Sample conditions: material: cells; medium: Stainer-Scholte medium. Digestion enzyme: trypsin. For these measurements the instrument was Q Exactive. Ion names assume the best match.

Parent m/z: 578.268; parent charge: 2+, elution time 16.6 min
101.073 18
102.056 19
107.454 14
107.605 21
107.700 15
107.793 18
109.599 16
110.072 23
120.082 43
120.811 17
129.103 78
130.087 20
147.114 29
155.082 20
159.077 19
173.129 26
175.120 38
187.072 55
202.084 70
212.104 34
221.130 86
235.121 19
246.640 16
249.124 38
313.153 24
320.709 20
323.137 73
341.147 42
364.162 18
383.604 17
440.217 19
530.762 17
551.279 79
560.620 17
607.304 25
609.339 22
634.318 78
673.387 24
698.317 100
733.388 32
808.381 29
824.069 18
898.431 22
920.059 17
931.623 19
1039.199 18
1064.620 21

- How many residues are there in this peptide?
  It has 11 residues.

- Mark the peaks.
  y1 at 175.12 | y5 at 551.28 | y6 at 698.32 | y8 at 898.43 | b2 at 187.07 | y6-CH4SO at 634.32 | y7-CH4SO at 733.39 | b4-H2O at 341.15 | b5-H2O at 440.22 | a1 at 102.06 | a2 at 159.08

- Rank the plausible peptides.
  EGATVM(+15.99)STSTR (confidence 0.99)

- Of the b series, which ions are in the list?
  b2.

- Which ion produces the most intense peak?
  The peak at m/z 698.317 comes from y6, that is, the last 6 residues (MSTSTR), charge 1+.

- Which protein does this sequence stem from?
  Aconitate hydratase B (acnB, A0A0H3LKS2), residues 783 to 793.